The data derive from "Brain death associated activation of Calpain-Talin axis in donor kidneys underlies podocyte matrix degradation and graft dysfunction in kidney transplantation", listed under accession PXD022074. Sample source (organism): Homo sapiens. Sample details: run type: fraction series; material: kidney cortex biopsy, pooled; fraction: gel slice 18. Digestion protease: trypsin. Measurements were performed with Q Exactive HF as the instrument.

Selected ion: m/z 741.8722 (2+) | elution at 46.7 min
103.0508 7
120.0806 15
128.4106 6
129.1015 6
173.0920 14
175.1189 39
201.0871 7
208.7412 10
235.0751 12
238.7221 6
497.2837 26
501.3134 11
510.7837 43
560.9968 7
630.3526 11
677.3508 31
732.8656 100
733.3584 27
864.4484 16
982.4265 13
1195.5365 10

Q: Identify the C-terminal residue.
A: Arginine [R].

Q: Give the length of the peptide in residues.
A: 12 residues long.

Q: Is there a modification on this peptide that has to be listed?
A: No, there is none to report.

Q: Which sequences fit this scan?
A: EAFDRSFEVNLR
Chance of being right: 0.99

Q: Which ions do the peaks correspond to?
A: 120.0806 is immonium F, 173.0920 is a2, 175.1189 is y1, 201.0871 is b2, 501.3134 is y4, 510.7837 is y8++, 630.3526 is y5, 677.3508 is y11++, 732.8656 is prec-H2O++, 733.3584 is prec-NH3++, 864.4484 is y7, 982.4265 is b8, 1195.5365 is b10

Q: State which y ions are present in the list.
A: y1, y4, y5, y7, y8 and y11.